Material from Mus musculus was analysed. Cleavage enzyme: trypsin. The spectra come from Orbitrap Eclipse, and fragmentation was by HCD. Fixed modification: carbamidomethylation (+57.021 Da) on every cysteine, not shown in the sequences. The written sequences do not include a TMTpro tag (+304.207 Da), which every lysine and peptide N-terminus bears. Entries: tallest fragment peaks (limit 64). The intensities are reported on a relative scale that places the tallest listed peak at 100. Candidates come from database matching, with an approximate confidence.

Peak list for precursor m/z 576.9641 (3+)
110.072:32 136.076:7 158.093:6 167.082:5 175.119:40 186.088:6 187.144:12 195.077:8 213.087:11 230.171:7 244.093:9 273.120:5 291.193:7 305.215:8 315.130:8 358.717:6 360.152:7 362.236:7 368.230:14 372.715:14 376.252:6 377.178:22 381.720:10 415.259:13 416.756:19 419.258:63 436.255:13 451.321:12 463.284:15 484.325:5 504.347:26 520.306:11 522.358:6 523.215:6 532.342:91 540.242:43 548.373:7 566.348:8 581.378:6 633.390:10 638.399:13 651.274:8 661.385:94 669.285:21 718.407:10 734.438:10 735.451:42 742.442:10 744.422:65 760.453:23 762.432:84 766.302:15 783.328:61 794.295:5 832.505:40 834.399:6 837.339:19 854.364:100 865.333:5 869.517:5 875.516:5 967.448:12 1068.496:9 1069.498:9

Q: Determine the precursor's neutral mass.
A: The expression (m/z − 1.00728) × 3 evaluates to 1727.870 Da.

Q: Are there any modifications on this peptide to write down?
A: No modifications to list.

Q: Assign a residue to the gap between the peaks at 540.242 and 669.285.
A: The spacing comes out at 129.043. That corresponds to glutamate (E), residue mass 129.043.

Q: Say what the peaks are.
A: 136.076: imm. Y; 158.093: y1-NH3; 175.119: y1; 186.088: internal-AN; 244.093: internal-NE; 273.120: y2-NH3; 305.215: intact tag; 315.130: internal-ANE; 360.152: y3-NH3; 362.236: b1; 377.178: y3; 419.258: b2; 504.347: a3; 523.215: y4-NH3; 532.342: b3; 540.242: y4; 633.390: a4; 651.274: y5-H2O; 661.385: b4; 669.285: y5; 734.438: a5; 744.422: b5-H2O; 762.432: b5; 766.302: y6-NH3; 783.328: y6; 837.339: y7-NH3; 854.364: y7; 875.516: b6; 967.448: y8; 1068.496: y9; 1069.498: y9 isotope

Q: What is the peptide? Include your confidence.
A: GGIETIANEYSDR
Assignment confidence: high

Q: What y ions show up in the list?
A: y1, y3, y4, y5, y6, y7, y8 and y9.

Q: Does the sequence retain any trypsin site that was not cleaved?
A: No site was missed.

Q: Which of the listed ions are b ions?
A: b1, b2, b3, b4, b5 and b6.